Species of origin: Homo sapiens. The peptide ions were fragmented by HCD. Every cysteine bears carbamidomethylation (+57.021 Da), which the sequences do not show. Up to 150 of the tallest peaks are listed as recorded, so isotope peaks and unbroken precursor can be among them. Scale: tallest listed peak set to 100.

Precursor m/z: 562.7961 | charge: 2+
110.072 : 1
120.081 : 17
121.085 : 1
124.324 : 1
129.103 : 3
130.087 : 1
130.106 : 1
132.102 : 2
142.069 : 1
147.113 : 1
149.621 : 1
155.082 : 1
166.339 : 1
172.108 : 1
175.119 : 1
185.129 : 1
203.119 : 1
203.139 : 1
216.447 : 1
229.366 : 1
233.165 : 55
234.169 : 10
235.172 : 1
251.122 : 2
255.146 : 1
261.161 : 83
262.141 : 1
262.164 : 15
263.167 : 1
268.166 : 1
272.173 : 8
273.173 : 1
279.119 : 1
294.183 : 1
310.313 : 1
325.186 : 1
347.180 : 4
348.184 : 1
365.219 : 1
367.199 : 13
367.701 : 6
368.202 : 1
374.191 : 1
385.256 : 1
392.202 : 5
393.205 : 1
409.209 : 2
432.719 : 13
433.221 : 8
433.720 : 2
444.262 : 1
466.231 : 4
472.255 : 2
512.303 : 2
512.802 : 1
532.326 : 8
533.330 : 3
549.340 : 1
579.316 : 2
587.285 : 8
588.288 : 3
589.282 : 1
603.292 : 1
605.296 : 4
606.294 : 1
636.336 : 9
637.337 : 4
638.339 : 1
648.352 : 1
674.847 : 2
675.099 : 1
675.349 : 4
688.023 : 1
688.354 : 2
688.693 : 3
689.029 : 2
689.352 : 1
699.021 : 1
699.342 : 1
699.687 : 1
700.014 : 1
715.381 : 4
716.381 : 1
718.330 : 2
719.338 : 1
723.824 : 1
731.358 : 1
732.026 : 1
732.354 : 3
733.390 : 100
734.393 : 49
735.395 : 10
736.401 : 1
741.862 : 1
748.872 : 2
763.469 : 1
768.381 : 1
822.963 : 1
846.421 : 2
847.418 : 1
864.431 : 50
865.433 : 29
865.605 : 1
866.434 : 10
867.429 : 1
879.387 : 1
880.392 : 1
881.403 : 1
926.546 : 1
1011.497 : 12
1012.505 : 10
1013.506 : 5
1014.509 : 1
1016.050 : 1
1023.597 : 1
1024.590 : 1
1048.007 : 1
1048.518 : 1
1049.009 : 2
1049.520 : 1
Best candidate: IFMPGLGFDK
Match probability: 99%
Mods: none | Error: +3.6 ppm | Intensity explained: 87% | Bond coverage: 9 of 9 | Protein match: 5-formyltetrahydrofolate cyclo-ligase (MTHFS, P49914)
Identified fragments: 733.390 (y7+), 261.161 (b2+), 233.165 (a2+), 864.431 (y8+), 734.393 (y7+ 13C), 865.433 (y8+ 13C), 120.081 (imm. F), 262.164 (b2+ 13C), 367.199 (y7++), 432.719 (y8++), 1011.497 (y9+), 735.395 (y7+ 13C2), 234.169 (a2+ 13C), 866.434 (y8+ 13C2), 1012.505 (y9+ 13C), 636.336 (y6+), 433.221 (y8++ 13C), 587.285 (internal-PGLGFD), 367.701 (y7++ 13C), 1013.506 (y9+ 13C2), 392.202 (b3+), 715.381 (y7-H2O+), 637.337 (y6+ 13C), 466.231 (y4+), 588.288 (internal-PGLGFD 13C), 129.103 (y1-H2O+), 846.421 (y8-H2O+), 472.255 (internal-PGLGF), 409.209 (y3+), 251.122 (internal-FM-CO), 433.720 (y8++ 13C2), 579.316 (y5+), 147.113 (y1+), 716.381 (y7-H2O+ 13C), 121.085 (imm. F 13C), 262.141 (y2+), 847.418 (y8-H2O+ 13C), 393.205 (b3+ 13C), 1014.509 (y9+ 13C3), 736.401 (y7+ 13C3), 368.202 (y7++ 13C2), 279.119 (internal-FM), 268.166 (internal-PGL), 263.167 (b2+ 13C2), 638.339 (y6+ 13C2), 235.172 (a2+ 13C2), 130.087 (y1-NH3+), 155.082 (internal-PG), 374.191 (b3-H2O+), 325.186 (internal-PGLG), 130.106 (y1-H2O+ 13C)